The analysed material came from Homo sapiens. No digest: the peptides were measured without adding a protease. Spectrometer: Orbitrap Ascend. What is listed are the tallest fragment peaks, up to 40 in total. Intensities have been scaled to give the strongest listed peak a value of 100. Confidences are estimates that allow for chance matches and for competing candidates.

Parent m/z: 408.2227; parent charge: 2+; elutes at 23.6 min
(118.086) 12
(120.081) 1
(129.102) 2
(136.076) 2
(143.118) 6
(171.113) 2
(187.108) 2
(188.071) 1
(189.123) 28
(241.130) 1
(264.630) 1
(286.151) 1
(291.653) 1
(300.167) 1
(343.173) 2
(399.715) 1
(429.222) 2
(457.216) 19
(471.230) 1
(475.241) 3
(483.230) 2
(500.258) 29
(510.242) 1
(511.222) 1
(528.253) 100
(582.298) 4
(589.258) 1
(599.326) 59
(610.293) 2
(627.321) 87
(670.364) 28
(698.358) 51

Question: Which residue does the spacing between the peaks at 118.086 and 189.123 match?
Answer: Spacing 71.037 -> alanine (A), residue mass 71.037.

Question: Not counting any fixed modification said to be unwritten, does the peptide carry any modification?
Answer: No modifications to list.

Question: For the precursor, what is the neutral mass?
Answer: (m/z − 1.00728) × 2 = 814.431 Da.

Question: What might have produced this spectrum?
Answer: REGNAVAV
Estimated confidence: 0.99

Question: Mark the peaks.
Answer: 118.086 is y1, 171.113 is y2-H2O, 189.123 is y2, 264.630 is b5²⁺, 286.151 is b2, 343.173 is b3, 429.222 is a4, 457.216 is b4, 500.258 is a5, 510.242 is b5-H2O, 511.222 is b5-NH3, 528.253 is b5, 599.326 is a6, 610.293 is b6-NH3, 627.321 is b6, 670.364 is a7, 698.358 is b7

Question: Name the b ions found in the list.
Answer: b2, b3, b4, b5, b6 and b7.

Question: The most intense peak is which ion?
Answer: Identity of m/z 528.253: b5 - the first 5 residues (REGNA), charge 1+.

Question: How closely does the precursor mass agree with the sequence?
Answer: The calculated value is m/z 408.2221, and the resulting error is +1.4 ppm.